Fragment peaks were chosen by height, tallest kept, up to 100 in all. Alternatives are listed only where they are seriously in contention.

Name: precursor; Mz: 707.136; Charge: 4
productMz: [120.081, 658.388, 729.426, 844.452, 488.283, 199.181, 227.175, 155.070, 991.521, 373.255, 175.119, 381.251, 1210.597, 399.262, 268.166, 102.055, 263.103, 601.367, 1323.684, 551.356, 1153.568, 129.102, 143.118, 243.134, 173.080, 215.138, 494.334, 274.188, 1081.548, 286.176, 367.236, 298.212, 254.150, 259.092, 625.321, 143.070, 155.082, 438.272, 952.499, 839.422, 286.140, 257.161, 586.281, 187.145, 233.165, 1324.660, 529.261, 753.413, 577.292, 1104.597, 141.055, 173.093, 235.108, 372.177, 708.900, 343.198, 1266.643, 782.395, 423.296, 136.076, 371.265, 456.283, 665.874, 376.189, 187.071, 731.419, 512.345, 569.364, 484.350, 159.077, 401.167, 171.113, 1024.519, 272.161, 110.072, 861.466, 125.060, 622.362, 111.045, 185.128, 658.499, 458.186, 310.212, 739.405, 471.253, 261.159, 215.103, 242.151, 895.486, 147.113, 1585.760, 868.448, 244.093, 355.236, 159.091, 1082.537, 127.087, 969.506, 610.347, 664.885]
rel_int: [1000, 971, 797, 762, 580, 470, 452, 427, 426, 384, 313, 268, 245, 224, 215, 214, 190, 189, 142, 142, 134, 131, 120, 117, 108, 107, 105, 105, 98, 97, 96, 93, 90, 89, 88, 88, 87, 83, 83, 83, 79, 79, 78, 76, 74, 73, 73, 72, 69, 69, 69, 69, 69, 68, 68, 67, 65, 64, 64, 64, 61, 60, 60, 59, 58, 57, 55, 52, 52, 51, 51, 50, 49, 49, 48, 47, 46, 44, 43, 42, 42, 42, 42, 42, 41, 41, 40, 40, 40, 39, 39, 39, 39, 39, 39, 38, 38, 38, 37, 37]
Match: ILATLGPSTDKPGVLEELFDAGIDVVR
Probability correct: 0.99
PTMs: none
Share of listed intensity explained: 76%
Cleavages seen: 15 of 26
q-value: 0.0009
Observed mass: 2824.515 Da
Order not shown by the fragments: P7-E17
Annotated peaks: F immonium (120.081), y6+ (658.388), y7+ (729.426), y8+ (844.452), y4+ (488.283), a2+ (199.181), b2+ (227.175), y9+ (991.521), y3+ (373.255), y1+ (175.119), b4-H2O+ (381.251), b4+ (399.262), int. LGP (268.166), E immonium (102.055), int. FD (263.103), y5+ (601.367), b6-H2O+ (551.356), int. LG-CO (143.118), int. LE (243.134), int. TL (215.138), b5-H2O+ (494.334), y2+ (274.188), int. LAT (286.176), int. PGVL (367.236), b3+ (298.212), int. PGV (254.150), int. EE (259.092), int. PGVLEE (625.321), int. GP (155.082), int. PST (286.140), y2-NH3+ (257.161), int. TL-CO (187.145), int. LF-CO (233.165), int. PSTDK (529.261), y10+ (1104.597), int. AT (173.093), int. FD-CO (235.108), int. LEE (372.177), int. ATLG (343.198), a4+ (371.265), int. LFD (376.189), int. DA (187.071), b5+ (512.345), b6+ (569.364), a5+ (484.350), int. DA-CO (159.077), int. PSTD (401.167), int. LG (171.113), int. TLG (272.161), b17++ (861.466), int. LA (185.128), y4-NH3+ (471.253), int. LF (261.159), int. DV (215.103), int. AGI (242.151), int. DAG (244.093), int. GP-CO (127.087)

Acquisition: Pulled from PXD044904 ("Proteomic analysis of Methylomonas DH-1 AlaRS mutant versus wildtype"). The material is from Methylomonas sp. Recorded for this sample: strain: DH-1; material: cells; medium: nitrate mineral salts medium with 20% methane. The protease used was trypsin. Run on Q Exactive Plus, fragmented with HCD.